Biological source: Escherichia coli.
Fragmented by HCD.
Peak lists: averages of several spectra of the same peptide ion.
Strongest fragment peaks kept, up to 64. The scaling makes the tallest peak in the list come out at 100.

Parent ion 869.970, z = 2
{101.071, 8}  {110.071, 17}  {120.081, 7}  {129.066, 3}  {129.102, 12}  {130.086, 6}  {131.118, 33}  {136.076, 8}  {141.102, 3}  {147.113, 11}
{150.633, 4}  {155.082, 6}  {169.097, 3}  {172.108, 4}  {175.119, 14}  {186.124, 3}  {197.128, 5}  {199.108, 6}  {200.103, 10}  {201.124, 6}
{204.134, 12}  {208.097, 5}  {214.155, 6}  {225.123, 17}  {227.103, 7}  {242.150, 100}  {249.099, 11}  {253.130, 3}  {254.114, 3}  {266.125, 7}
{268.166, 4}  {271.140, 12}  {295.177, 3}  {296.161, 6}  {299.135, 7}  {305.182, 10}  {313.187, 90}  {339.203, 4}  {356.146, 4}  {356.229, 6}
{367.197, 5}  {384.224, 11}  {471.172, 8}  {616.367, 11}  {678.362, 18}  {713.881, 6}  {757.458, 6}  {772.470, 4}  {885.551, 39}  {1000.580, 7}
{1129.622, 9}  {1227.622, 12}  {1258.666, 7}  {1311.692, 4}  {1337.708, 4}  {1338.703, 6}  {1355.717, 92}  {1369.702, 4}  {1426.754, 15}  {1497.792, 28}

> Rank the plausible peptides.
LQAAPEEDLRPTLTGK (secure)

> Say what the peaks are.
m/z 101.071: imm(Q)
m/z 129.102: y1-H2O
m/z 130.086: y1-NH3
m/z 141.102: internal-AP-CO
m/z 147.113: y1
m/z 169.097: internal-AP
m/z 172.108: internal-QA-CO
m/z 186.124: y2-H2O
m/z 199.108: internal-PT
m/z 200.103: internal-QA
m/z 204.134: y2
m/z 214.155: a2
m/z 225.123: b2-NH3
m/z 227.103: internal-PE
m/z 242.150: b2
m/z 271.140: internal-QAA
m/z 295.177: b3-H2O
m/z 296.161: b3-NH3
m/z 305.182: y3
m/z 313.187: b3
m/z 356.146: internal-PEE
m/z 356.229: a4
m/z 367.197: b4-NH3
m/z 384.224: b4
m/z 471.172: internal-PEED
m/z 616.367: y6
m/z 678.362: y12^2
m/z 713.881: y13^2
m/z 772.470: y7
m/z 885.551: y8
m/z 1000.580: y9
m/z 1129.622: y10
m/z 1258.666: y11
m/z 1337.708: y12-H2O
m/z 1338.703: y12-NH3
m/z 1355.717: y12
m/z 1426.754: y13
m/z 1497.792: y14